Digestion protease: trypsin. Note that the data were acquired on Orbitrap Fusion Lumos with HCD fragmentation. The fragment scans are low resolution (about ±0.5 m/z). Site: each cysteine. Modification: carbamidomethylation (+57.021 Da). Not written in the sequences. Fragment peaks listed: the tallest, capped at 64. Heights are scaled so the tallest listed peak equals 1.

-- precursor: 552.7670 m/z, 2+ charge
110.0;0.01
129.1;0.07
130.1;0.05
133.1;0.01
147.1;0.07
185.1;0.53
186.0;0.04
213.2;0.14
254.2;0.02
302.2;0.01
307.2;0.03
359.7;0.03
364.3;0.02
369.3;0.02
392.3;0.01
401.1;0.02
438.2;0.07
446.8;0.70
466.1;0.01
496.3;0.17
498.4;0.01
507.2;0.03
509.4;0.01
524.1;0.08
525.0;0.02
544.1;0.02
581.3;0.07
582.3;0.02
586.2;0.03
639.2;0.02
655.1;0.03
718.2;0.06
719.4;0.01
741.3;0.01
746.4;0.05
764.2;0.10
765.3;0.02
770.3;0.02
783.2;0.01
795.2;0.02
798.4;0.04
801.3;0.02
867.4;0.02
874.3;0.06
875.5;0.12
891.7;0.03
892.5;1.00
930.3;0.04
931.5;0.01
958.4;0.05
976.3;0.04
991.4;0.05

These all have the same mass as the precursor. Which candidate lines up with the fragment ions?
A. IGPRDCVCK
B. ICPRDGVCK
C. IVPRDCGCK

C

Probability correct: 99%
Peak labels:
147.1 → y1
307.2 → y2
364.3 → y3
524.1 → y4
639.2 → y5
892.5 → y7
446.8 → y7^2
991.4 → y8
496.3 → y8^2
213.2 → b2
581.3 → b5
798.4 → b7
958.4 → b8
129.1 → y1-18
507.2 → y4-17
874.3 → y7-18
875.5 → y7-17
185.1 → a2
930.3 → a8
525.0 → y4 M+1
582.3 → b5 M+1